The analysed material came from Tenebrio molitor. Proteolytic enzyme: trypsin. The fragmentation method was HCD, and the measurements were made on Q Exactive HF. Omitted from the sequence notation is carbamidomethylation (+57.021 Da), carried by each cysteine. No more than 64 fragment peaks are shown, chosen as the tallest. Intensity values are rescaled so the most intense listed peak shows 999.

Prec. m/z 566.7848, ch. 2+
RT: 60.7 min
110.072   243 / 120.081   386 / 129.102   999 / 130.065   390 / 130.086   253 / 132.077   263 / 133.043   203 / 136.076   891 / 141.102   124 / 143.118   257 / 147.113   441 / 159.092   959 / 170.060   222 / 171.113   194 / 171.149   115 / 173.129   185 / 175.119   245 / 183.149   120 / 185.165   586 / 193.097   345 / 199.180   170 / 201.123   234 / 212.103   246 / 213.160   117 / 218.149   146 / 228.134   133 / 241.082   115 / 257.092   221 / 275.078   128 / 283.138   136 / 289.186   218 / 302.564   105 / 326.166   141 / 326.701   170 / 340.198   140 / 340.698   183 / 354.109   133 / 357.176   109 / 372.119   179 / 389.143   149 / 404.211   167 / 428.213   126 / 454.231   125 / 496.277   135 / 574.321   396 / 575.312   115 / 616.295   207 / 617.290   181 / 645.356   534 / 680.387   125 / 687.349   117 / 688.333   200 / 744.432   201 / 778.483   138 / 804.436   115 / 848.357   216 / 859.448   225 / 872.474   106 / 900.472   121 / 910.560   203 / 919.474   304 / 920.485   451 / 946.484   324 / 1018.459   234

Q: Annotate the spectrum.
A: 147.113 y1 | 218.149 y2 | 289.186 y3 | 404.211 y4 | 574.321 y6 | 645.356 y7 | 744.432 y8 | 859.448 y9 | 946.484 y10 | 389.143 b3 | 129.102 y1-H2O | 130.086 y1-NH3 | 201.123 y2-NH3 | 228.134 VAG internal | 357.176 AGLD internal | 159.092 imm. W

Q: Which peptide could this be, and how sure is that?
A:
1) WSDVAGLDAAK [confident, 99%]